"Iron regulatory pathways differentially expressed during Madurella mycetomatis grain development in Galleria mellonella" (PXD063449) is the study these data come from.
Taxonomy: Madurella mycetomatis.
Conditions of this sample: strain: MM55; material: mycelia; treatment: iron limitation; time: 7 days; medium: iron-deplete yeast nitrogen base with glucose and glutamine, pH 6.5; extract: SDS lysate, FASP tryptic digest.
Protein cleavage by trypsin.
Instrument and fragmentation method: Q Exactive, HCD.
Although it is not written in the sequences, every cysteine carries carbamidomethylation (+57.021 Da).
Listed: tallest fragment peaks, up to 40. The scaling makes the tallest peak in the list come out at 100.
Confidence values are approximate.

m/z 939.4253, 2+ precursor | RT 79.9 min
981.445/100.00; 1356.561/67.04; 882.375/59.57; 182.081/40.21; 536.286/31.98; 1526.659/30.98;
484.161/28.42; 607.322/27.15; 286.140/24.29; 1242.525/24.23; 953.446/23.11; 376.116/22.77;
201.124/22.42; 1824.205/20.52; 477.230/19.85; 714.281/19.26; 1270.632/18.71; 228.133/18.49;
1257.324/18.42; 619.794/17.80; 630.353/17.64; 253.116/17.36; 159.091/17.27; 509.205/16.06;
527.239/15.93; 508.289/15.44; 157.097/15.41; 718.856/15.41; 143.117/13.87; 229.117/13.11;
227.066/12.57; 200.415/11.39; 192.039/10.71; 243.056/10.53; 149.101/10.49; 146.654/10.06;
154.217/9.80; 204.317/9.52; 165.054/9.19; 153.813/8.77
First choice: ADVLHACDVMEDLGVAY (99%)
Modified residues: only the fixed ones | Chemical formula: C80H124N20O28S2 | Theoretical neutral mass: 1876.8335 Da | Mass error: +1.3 ppm | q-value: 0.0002 | Species: Madurella mycetomatis
Assignments:
182.081 → y1
253.116 → y2
286.140 → b3
536.286 → b5
607.322 → b6
882.375 → b8
981.445 → b9
1356.561 → b12
1526.659 → b14
508.289 → a5
953.446 → a9
157.097 → int(GV)
201.124 → int(DL-28)
228.133 → int(GVA)
229.117 → int(DL)
376.116 → int(MED)
484.161 → int(HACD)